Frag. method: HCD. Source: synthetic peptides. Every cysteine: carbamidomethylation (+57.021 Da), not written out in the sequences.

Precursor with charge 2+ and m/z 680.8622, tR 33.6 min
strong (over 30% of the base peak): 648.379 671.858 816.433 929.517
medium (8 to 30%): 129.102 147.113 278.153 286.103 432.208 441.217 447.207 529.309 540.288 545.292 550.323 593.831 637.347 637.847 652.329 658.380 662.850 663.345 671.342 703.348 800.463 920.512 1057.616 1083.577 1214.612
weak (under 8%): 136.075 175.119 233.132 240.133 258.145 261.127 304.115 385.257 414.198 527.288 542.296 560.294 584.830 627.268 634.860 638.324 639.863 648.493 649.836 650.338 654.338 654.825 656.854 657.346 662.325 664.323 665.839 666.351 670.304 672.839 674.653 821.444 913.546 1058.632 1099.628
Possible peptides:
1. SSEKIIYVYMK: 99%
Calculated monoisotopic mass: 1359.7108 Da | Order taken from the database: none
Fragment annotation: y1-H2O at 129.102, immonium Y at 136.075, y1 at 147.113, int EK-H2O at 240.133, int EK at 258.145, y2-NH3 at 261.127, y2 at 278.153, b3-H2O at 286.103, b3 at 304.115, b4-H2O at 414.198, b4 at 432.208, y3 at 441.217, b5-H2O at 527.288, y8²⁺ at 529.309, y4 at 540.288, b9²⁺ at 542.296, b5 at 545.292, y9-H2O²⁺ at 584.830, y9²⁺ at 593.831, y10²⁺ at 637.347, y10²⁺ isotope at 637.847, b6 at 658.380, precursor-H2O²⁺ at 671.858, y5 at 703.348, y6 at 816.433, b7 at 821.444, b8 at 920.512, y7 at 929.517, y8 at 1057.616, b9 at 1083.577, b10 at 1214.612